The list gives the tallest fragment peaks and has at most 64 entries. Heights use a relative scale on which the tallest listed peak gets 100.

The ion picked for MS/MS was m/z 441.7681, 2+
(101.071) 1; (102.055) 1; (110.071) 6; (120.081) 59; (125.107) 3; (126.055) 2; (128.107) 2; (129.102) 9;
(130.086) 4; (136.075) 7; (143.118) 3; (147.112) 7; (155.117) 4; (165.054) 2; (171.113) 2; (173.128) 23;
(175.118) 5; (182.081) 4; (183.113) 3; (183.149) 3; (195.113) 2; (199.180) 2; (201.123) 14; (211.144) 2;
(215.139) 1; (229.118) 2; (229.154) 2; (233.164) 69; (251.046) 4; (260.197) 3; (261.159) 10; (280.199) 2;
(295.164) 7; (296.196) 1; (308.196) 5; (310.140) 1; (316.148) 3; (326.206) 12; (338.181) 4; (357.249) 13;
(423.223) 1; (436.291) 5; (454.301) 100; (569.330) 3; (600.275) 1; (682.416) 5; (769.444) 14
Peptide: LSLDPPIK
Conf.: 0.99
Modified residues: none | Molecular formula: C41H71N9O12 | Monoisotopic mass: 881.5222 Da | Bond coverage: 7 of 7 | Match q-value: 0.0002 | Taxon: Drosophila melanogaster | Observed mass: 881.522 Da
Annotated peaks:
- y1-H2O, 129.102
- y1-NH3, 130.086
- y1, 147.112
- a2, 173.128
- b2-H2O, 183.113
- internal PI-CO, 183.149
- internal PP, 195.113
- b2, 201.123
- internal PI, 211.144
- internal LD, 229.118
- y2, 260.197
- b3-H2O, 296.196
- internal PPI, 308.196
- internal DPP, 310.140
- internal SLD, 316.148
- y3, 357.249
- internal LDPP, 423.223
- y4-H2O, 436.291
- y4, 454.301
- y5, 569.330
- y6, 682.416
- y7, 769.444

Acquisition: Source species: Drosophila melanogaster. Cleavage enzyme: trypsin. MS instrument: Q Exactive | fragmentation: HCD.